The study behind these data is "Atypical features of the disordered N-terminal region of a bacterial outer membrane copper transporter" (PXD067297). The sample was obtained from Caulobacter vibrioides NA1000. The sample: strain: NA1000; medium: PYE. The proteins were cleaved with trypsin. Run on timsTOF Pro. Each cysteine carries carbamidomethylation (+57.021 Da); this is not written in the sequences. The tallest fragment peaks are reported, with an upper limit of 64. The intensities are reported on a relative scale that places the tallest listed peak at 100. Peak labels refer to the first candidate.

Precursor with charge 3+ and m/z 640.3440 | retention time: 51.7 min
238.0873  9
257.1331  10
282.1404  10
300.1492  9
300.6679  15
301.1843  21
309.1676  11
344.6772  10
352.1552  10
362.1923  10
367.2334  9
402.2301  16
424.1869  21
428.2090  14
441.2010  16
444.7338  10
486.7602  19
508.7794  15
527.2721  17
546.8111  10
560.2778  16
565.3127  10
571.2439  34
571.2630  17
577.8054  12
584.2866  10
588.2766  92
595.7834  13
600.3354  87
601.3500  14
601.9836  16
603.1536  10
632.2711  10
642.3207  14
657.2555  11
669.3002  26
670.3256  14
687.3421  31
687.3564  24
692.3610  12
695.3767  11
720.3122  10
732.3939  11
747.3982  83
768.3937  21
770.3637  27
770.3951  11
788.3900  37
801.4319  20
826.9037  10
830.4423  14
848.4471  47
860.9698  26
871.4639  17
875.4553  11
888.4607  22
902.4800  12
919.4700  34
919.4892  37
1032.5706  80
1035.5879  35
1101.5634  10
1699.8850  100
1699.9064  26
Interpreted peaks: [(300.6679, "y6²⁺"), (301.1843, "y3"), (402.2301, "y4"), (527.2721, "b6"), (588.2766, "int PSAANF"), (600.3354, "y6"), (732.3939, "y14²⁺"), (747.3982, "y7"), (770.3951, "b8-H2O"), (788.3900, "b8"), (830.4423, "y8-H2O"), (848.4471, "y8"), (919.4892, "y9"), (1032.5706, "y10")]
Top hit: VTPSAANFVLATFPTTPGK
How sure: 0.99
Molecular formula: C89H139N21O26; Calculated mass: 1918.0200 Da; Mass error: -5.1 ppm; Matched intensity: 39%; Protein: Histidinol-phosphate aminotransferase 1 (hisC1, Q9A671); Position in protein: 290-308; Protein's organism: Caulobacter vibrioides; Observed mass: 1918.010 Da; Order not fixed by the main ion series: V1-A5, N7-F8, P14-T15, P17-K19